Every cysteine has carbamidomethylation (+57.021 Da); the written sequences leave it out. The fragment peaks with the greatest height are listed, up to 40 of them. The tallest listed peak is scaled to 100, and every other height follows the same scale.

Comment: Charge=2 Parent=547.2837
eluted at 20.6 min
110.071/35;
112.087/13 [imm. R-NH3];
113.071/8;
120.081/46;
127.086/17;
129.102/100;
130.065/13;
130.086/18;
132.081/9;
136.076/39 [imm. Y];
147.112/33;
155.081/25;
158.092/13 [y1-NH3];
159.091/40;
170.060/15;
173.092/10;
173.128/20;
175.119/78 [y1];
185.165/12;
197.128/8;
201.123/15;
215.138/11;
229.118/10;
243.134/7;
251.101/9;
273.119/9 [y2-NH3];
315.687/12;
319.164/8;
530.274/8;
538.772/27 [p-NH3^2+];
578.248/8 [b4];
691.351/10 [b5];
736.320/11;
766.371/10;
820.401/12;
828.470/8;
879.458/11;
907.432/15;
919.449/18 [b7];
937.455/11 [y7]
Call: RYEEILDR [0.99]
Mods: none; Error: -3.2 ppm; Matched intensity: 29%; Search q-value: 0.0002

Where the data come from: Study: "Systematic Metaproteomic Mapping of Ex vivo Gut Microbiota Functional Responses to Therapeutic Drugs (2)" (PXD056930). The proteins underwent trypsin digestion. MS instrument: Orbitrap Exploris 480 | fragmentation: HCD.